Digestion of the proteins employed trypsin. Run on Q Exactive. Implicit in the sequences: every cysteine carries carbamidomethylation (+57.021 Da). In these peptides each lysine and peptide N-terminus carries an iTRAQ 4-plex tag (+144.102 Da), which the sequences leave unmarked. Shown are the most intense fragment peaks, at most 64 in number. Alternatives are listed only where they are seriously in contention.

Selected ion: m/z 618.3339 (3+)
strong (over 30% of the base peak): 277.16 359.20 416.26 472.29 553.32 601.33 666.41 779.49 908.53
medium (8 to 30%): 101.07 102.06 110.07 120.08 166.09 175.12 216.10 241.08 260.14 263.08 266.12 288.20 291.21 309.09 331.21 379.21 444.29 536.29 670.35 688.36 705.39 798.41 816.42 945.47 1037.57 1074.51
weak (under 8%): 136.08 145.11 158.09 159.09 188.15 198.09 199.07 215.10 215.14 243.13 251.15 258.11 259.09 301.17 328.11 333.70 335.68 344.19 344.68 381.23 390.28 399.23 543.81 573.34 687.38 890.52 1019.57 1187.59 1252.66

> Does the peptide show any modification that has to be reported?
Modifications to report: none.

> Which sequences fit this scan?
* DVIESQEELIHQLR | 99%

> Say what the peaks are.
- y1, 175.12
- y2, 288.20
- y3, 416.26
- y4, 553.32
- y4(2+), 277.16
- y5, 666.41
- y5(2+), 333.70
- y6, 779.49
- y7, 908.53
- y8, 1037.57
- y10, 1252.66
- b1, 260.14
- b2, 359.20
- b3, 472.29
- b4, 601.33
- b5, 688.36
- b6, 816.42
- b7, 945.47
- b8, 1074.51
- b9, 1187.59
- y1-17, 158.09
- y3-17, 399.23
- y4-17, 536.29
- y7-18, 890.52
- y8-18, 1019.57
- b5-18, 670.35
- b6-18, 798.41
- a2, 331.21
- a3, 444.29
- a4, 573.34
- internal-SQ-18, 198.09
- internal-IE-28, 215.14
- internal-SQ, 216.10
- internal-EE-18, 241.08
- internal-IE, 243.13
- internal-IH, 251.15
- internal-QE, 258.11
- internal-EE, 259.09
- internal-HQ, 266.12
- internal-IHQ, 379.21
- immonium Q, 101.07
- immonium E, 102.06
- immonium H, 110.07
- intact tag, 145.11

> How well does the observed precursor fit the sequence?
From the calculated m/z, 618.3344, an error of -0.7 ppm follows.

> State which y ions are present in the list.
y1, y2, y3, y4, y5, y6, y7, y8 and y10.

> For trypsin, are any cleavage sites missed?
There are none.

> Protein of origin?
Spermatogenesis-associated protein 24 (Spata24, Q6P926), residues 24 to 37 (other genes whose proteins hold it: 1).